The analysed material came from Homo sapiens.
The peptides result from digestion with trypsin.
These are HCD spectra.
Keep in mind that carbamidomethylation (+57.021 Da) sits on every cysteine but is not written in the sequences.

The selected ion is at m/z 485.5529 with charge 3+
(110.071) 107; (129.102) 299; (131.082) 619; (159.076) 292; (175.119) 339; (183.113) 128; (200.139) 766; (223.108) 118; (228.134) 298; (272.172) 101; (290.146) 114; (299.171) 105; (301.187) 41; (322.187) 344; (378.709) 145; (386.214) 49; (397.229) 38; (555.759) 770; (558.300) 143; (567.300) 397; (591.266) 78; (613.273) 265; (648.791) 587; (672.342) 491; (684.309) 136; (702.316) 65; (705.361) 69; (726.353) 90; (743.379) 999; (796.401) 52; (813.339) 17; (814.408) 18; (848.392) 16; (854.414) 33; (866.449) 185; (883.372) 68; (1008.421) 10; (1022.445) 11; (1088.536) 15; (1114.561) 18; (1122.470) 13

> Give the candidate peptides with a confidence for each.
SAADARYEAACNR
Confidence: very high, 99%

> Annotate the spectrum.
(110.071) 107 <unassigned>; (129.102) 299 <unassigned>; (131.082) 619 <a2>; (159.076) 292 <b2>; (175.119) 339 <y1>; (183.113) 128 <unassigned>; (200.139) 766 <unassigned>; (223.108) 118 <unassigned>; (228.134) 298 <unassigned>; (272.172) 101 <unassigned>; (290.146) 114 <unassigned>; (299.171) 105 <unassigned>; (301.187) 41 <unassigned>; (322.187) 344 <unassigned>; (378.709) 145 <unassigned>; (386.214) 49 <unassigned>; (397.229) 38 <unassigned>; (555.759) 770 <y9^2>; (558.300) 143 <unassigned>; (567.300) 397 <unassigned>; (591.266) 78 <y5>; (613.273) 265 <y10^2>; (648.791) 587 <y11^2>; (672.342) 491 <unassigned>; (684.309) 136 <y12^2>; (702.316) 65 <unassigned>; (705.361) 69 <unassigned>; (726.353) 90 <unassigned>; (743.379) 999 <unassigned>; (796.401) 52 <unassigned>; (813.339) 17 <unassigned>; (814.408) 18 <unassigned>; (848.392) 16 <unassigned>; (854.414) 33 <unassigned>; (866.449) 185 <unassigned>; (883.372) 68 <y7>; (1008.421) 10 <unassigned>; (1022.445) 11 <y8-NH3>; (1088.536) 15 <unassigned>; (1114.561) 18 <unassigned>; (1122.470) 13 <unassigned>

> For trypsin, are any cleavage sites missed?
1, after R6.